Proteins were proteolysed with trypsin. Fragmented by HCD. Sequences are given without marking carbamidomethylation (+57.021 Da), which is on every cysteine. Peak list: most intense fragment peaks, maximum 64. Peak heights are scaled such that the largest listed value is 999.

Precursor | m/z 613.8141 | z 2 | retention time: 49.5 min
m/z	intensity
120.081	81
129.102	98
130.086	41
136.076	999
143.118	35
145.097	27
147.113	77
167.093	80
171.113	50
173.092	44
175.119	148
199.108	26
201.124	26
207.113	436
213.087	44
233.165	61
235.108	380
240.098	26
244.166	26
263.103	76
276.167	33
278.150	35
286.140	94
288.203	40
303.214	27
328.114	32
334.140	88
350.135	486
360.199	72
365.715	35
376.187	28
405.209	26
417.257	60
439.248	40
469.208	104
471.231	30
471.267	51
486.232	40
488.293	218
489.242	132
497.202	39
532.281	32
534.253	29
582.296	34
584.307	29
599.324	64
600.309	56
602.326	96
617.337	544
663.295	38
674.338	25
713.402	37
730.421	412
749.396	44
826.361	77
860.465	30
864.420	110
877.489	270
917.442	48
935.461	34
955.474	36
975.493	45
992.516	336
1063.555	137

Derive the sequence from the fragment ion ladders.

Given a precursor m/z of 613.8141 and a charge of 2+, the neutral mass equals 1225.614 Da.

y-ion ladder, read starting at the C-terminus, from H2O plus a proton (19.018):
y1 147.113: +128.095 = K
y2 303.214: +156.101 = R
y3 417.257: +114.043 = N
y4 488.293: +71.036 = A
y5 617.337: +129.044 = E
y6 730.421: +113.084 = L/I
y7 877.489: +147.068 = F
y8 992.516: +115.027 = D
y9 1063.555: +71.039 = A
From: last y ion; to: whole peptide (MH+); difference: 163.07 = Y

Reading from the N-terminal end, the b series starts at a proton (1.007):
b2 235.108: +234.101 = a gap that could be A + Y, or F + S, or H + P
b3 350.135: +115.027 = D
b4 497.202: +147.067 = F

The sequence assigned to this spectrum is YADFIEANRK, and its computed mass is 1225.609 Da. Note that the steps do not separate L from I.

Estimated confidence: 0.99
Identified fragments: 136.076: Imm-Y, 617.337: y5, 350.135: b3, 207.113: a2, 730.421: y6, 235.108: b2, 992.516: y8, 877.489: y7, 488.293: y4, 1063.555: y9, 469.208: a4, 129.102: y1-H2O, 334.140: ADF internal, 120.081: Imm-F, 147.113: y1, 263.103: DF internal, 599.324: y5-H2O, 417.257: y3, 600.309: y5-NH3, 471.267: y4-NH3, 975.493: y8-NH3, 130.086: y1-NH3, 439.248: y7^2, 497.202: b4, 365.715: y6^2, 532.281: y9^2, 471.231: EANR internal, 860.465: y7-NH3, 376.187: DFI internal, 303.214: y2